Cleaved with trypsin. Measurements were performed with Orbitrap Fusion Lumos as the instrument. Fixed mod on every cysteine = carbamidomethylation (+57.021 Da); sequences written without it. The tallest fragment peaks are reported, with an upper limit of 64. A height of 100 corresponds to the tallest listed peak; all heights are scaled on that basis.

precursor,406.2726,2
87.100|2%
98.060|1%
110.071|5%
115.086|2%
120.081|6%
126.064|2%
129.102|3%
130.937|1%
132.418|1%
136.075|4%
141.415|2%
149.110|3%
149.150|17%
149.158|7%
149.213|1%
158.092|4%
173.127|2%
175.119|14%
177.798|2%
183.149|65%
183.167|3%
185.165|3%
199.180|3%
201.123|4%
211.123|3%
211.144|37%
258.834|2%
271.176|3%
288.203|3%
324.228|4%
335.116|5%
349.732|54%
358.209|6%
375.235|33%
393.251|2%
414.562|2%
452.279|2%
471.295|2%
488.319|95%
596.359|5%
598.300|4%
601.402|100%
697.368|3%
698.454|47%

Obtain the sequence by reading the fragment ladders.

The precursor ion (m/z 406.2726, charge 2+) has a neutral mass of 810.531 Da.

Starting from water plus a proton (19.018), the y series reads from the C-terminus:
y1 175.119: +156.101 = R
y2 288.203: +113.084 = L/I
y3 375.235: +87.032 = S
y4 488.319: +113.084 = L/I
y5 601.402: +113.083 = L/I
y6 698.454: +97.052 = P
Remainder from the last y ion to MH+: 113.08 = L/I

With a proton (1.007) as the starting point, the b ladder from the N-terminus reads:
b2 211.144: +210.137 = possibly L/I + P
b3 324.228: +113.084 = L/I

Match: LPLISLR, calculated mass 810.533 Da. These steps cannot tell L from I.

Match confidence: confident, 98%
Annotation: y_1-17 158.092; internal-IS-28 173.127; y_1 175.119; a_2 183.149; internal-IS 201.123; b_2 211.144; y_2-17 271.176; y_2 288.203; b_3 324.228; y_6^2 349.732; y_3-17 358.209; y_3 375.235; y_4-17 471.295; y_4 488.319; y_5 601.402; y_6 698.454